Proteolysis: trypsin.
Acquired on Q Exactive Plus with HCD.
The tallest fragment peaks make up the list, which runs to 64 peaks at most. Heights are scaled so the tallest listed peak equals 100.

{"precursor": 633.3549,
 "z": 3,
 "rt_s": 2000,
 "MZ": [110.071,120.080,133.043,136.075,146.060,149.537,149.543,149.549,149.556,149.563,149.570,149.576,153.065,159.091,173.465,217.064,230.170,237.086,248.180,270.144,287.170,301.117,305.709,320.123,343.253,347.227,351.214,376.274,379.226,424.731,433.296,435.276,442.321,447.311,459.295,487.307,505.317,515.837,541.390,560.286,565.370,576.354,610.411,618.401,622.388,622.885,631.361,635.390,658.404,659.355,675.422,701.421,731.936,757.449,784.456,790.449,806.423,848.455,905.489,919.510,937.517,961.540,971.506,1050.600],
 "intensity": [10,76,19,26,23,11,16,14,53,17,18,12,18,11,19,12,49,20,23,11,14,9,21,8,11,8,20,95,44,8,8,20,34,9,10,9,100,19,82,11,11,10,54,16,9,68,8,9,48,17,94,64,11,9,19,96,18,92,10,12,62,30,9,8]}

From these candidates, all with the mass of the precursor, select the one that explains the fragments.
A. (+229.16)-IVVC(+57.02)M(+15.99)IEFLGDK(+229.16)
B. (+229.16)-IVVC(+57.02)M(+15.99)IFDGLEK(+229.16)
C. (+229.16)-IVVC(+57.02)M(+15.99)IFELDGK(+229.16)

Candidate B.

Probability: 0.99
Explained peaks:
120.080: F immonium
133.043: C(cam) immonium
230.170: intact tag
320.123: internal FDG
343.253: b1
376.274: y1
442.321: b2
487.307: y2-18
505.317: y2
541.390: b3
618.401: y3
675.422: y4
701.421: b4
784.456: b5-64
790.449: y5
848.455: b5
919.510: y6-18
937.517: y6
961.540: b6
1050.600: y7